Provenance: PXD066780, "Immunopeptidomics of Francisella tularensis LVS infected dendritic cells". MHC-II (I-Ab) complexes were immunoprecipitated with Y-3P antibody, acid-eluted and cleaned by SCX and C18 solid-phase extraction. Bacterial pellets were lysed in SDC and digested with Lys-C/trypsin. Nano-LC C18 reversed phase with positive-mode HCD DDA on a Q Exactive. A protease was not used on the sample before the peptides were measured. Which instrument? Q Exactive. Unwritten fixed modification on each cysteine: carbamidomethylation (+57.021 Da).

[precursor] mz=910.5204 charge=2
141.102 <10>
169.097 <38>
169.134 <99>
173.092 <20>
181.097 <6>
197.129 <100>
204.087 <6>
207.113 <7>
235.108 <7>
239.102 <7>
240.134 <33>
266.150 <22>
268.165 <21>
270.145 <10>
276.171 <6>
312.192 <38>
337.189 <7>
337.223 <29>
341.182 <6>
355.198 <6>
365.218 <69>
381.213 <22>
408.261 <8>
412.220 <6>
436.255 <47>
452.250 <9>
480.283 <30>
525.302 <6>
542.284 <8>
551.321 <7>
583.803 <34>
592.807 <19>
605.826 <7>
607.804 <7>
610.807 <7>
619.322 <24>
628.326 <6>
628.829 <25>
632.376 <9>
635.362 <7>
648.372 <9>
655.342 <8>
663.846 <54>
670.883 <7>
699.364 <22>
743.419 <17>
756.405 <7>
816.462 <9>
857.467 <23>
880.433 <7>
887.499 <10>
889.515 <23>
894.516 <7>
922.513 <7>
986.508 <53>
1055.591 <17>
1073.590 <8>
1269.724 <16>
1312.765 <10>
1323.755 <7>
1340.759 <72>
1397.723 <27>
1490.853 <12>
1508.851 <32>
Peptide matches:
* EKPVPAAPVPSPVAPAPVP - 0.90
Precursor mass error: +1.0 ppm | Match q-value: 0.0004 | Neutral mass: 1819.026 Da
What each peak is: 312.192 (y3) | 480.283 (y5) | 355.198 (b3) | 551.321 (b5) | 889.515 (b9) | 1269.724 (b13) | 635.362 (b13 2+) | 1340.759 (b14) | 670.883 (b14 2+) | 1508.851 (b16) | 197.129 (y2-H2O) | 365.218 (y4-H2O) | 816.462 (y9-H2O) | 240.134 (b2-H2O) | 337.189 (b3-H2O) | 436.255 (b4-H2O) | 1055.591 (b11-H2O) | 1312.765 (a14) | 266.150 (PAP internal) | 268.165 (VPA internal) | 381.213 (PVPS internal) | 452.250 (PSPVA internal)